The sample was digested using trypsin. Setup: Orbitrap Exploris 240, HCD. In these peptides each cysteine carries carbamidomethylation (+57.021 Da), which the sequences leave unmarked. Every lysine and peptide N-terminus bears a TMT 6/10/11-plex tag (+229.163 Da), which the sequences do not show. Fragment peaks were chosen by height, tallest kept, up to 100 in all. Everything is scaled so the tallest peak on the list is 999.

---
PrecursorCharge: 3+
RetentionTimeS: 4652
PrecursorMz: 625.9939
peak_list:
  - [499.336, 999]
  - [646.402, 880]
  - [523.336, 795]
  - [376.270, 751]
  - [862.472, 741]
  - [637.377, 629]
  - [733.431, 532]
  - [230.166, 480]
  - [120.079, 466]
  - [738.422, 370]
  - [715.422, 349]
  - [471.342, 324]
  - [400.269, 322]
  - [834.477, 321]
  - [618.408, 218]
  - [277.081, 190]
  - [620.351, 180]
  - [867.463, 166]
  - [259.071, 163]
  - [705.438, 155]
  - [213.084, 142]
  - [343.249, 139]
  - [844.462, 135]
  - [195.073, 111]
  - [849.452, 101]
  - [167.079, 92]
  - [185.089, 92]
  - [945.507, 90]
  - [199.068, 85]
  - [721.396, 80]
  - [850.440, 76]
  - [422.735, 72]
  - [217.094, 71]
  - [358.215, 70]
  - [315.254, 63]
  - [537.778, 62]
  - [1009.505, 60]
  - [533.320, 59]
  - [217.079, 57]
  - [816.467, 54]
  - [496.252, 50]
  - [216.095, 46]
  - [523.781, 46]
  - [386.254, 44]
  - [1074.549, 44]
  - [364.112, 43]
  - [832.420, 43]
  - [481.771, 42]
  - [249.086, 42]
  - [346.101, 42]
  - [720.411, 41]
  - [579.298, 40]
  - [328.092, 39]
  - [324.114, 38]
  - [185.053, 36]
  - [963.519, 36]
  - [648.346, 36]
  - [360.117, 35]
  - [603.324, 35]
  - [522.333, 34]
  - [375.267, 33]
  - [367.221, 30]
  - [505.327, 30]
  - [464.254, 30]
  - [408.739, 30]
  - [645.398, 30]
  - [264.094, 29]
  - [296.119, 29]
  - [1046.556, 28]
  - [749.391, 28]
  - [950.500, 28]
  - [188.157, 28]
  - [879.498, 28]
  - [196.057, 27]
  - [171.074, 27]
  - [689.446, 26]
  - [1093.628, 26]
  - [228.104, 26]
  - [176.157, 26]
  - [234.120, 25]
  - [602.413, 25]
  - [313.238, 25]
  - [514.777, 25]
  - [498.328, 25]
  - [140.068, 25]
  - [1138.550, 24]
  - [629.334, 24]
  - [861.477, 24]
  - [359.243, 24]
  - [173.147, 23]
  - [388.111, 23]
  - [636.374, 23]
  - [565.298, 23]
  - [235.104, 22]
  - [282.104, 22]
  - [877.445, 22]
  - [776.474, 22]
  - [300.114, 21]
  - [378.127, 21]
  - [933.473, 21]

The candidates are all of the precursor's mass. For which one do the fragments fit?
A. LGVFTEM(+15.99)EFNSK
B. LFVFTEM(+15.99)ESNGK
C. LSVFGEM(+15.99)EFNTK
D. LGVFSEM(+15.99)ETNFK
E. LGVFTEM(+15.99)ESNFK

Choice D (LGVFSEM(+15.99)ETNFK). Matched b and y ion counts: 5 for A, 2 for B, 8 for C, 13 for D and 7 for E.

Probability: 0.99
Assigned peaks: 120.08 imm(F), 199.07 int SE-H2O, 216.10 int TN, 217.08 int SE, 217.09 int FS-H2O, 230.17 whole tag, 235.10 int FS, 249.09 int EM(+15.99)-CO, 259.07 int EM(+15.99)-H2O, 277.08 int EM(+15.99), 315.25 a1, 343.25 b1, 346.10 int SEM(+15.99)-H2O, 359.24 y1-NH3, 360.12 int M(+15.99)ET-H2O, 364.11 int SEM(+15.99), 376.27 y1, 378.13 int M(+15.99)ET, 400.27 b2, 471.34 a3, 499.34 b3, 505.33 y2-H2O, 523.34 y2, 618.41 a4, 620.35 y3-NH3, 637.38 y3, 646.40 b4, 705.44 a5, 715.42 b5-H2O, 720.41 y4-H2O, 721.40 y4-NH3, 733.43 b5, 738.42 y4, 834.48 a6, 844.46 b6-H2O, 849.45 y5-H2O, 850.44 y5-NH3, 862.47 b6, 867.46 y5, 945.51 b7-CH4SO, 950.50 y6-CH4SO, 1009.51 b7, 1074.55 b8-CH4SO, 1138.55 b8